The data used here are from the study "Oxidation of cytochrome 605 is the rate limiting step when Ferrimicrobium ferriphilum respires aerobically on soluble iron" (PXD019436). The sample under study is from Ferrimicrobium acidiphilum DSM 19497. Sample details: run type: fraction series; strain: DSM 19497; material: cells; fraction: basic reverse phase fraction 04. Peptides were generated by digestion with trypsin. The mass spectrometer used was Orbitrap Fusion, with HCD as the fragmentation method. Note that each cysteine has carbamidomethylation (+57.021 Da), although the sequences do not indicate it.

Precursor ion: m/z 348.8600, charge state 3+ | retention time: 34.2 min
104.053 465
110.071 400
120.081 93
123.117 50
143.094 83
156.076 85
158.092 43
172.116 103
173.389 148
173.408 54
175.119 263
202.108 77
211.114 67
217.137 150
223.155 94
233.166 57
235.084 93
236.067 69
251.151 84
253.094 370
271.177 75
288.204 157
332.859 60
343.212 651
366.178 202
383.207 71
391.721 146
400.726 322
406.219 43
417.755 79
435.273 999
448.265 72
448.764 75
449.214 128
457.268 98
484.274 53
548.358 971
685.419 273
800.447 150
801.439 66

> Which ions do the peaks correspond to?
175.12: y1
288.20: y2
435.27: y3
548.36: y4
685.42: y5
343.21: y5++
800.45: y6
400.73: y6++
457.27: y7++
158.09: y1-NH3
271.18: y2-NH3
391.72: y6-H2O++
448.27: y7-H2O++
217.14: a2
223.16: int HL-CO
251.15: int HL
253.09: int DH
366.18: int LDH
104.05: immonium M
110.07: immonium H
120.08: immonium F
448.76: y7-H2O++ 13C

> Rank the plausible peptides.
1. MLDHLFLR: confident

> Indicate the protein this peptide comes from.
Uncharacterized protein (FEAC_06230, A0A0D8FW54), residues 1 to 8.

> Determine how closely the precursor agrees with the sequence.
The calculated m/z comes out at 348.8602, for an error of -0.4 ppm.

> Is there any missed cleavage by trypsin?
Zero.

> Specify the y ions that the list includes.
y1, y2, y3, y4, y5, y6 and y7.